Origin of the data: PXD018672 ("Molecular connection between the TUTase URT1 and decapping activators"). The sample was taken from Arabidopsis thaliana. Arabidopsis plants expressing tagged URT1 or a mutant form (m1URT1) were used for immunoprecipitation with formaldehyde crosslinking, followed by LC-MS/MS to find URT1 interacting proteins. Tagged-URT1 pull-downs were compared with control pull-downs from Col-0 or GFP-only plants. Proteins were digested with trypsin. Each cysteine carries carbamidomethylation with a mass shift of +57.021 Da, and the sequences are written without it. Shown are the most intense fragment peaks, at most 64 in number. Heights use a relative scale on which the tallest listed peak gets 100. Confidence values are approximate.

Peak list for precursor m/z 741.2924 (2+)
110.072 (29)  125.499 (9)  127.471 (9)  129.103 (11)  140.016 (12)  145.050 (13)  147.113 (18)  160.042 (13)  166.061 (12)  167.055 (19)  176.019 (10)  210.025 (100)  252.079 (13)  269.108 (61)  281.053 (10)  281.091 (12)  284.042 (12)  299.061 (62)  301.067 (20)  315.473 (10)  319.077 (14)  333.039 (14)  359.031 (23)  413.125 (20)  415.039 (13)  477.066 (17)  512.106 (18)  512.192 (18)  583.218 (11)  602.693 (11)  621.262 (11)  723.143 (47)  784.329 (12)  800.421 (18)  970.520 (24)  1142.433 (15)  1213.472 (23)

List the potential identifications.
MHADQDYCGDAAK
Confidence: high

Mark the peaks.
110.072  imm. H
129.103  y1-H2O
147.113  y1
269.108  b2
583.218  b5
621.262  y6
784.329  y7
1142.433  y10
1213.472  y11

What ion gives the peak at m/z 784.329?
Identity of m/z 784.329: y7 - the last 7 residues (YCGDAAK), charge 1+.